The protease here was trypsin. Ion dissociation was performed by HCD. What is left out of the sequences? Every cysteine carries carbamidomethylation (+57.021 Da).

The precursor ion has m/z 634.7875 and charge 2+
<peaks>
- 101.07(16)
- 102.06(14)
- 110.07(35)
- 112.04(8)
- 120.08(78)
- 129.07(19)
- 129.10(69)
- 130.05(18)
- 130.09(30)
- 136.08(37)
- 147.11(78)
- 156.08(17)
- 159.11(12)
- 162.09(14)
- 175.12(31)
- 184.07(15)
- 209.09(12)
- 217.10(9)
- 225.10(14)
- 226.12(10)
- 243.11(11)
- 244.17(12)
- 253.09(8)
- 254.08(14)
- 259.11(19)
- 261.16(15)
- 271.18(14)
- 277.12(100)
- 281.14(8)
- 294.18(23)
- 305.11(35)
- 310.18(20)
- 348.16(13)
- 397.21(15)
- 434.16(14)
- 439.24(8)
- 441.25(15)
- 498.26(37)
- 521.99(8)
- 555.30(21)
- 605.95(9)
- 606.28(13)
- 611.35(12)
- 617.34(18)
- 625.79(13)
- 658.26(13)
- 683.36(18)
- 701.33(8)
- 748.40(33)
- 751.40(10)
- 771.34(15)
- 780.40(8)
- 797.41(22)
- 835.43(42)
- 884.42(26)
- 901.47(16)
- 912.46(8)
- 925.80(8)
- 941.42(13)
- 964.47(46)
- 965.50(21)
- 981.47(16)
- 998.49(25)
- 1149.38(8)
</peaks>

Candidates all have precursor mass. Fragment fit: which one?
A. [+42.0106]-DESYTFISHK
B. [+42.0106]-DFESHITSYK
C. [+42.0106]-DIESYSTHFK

B
Matched fragment ions of the b and y series: 1 for A, 12 for B and 2 for C.

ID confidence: high, 90%
Fragment matches: 147.11 y1, 310.18 y2, 397.21 y3, 498.26 y4, 611.35 y5, 748.40 y6, 835.43 y7, 964.47 y8, 305.11 b2, 434.16 b3, 658.26 b5, 771.34 b6, 129.10 y1-H2O, 130.09 y1-NH3, 130.05 a1, 277.12 a2, 625.79 prec-H2O^2, 225.10 internal SH, 439.24 internal SHIT, 102.06 immonium E, 110.07 immonium H, 120.08 immonium F, 136.08 immonium Y